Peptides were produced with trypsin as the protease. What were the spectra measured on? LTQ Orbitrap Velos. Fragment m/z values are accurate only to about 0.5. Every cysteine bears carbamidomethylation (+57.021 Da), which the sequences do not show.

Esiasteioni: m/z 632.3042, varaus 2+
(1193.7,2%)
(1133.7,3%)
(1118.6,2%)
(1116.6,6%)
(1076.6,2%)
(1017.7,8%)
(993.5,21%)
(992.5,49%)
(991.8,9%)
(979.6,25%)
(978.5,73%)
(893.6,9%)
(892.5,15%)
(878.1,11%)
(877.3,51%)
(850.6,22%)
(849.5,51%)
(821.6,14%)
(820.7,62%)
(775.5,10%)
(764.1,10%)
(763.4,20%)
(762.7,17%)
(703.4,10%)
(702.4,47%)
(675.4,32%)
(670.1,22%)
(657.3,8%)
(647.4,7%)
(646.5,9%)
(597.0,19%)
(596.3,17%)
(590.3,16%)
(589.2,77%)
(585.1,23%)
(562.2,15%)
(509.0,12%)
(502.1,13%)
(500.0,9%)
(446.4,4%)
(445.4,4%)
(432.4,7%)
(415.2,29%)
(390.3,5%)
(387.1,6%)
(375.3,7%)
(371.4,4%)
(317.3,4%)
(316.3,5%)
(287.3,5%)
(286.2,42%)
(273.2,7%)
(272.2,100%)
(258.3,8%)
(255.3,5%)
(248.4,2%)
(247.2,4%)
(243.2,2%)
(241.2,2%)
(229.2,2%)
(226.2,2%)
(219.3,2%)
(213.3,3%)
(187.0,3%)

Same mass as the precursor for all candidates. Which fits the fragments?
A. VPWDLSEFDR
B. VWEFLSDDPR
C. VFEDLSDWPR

B, peptide VWEFLSDDPR.

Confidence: high
Marked peaks: 272.2: y2 | 589.2: y5 | 978.5: y8 | 849.5: y7 | 992.5: b8 | 702.4: y6 | 286.2: b2 | 675.4: b5 | 415.2: b3 | 979.6: y8 isotope | 850.6: y7 isotope | 993.5: b8 isotope | 590.3: y5 isotope | 562.2: b4 | 502.1: y4 | 703.4: y6 isotope | 258.3: a2 | 657.3: b5-18 | 255.3: y2-17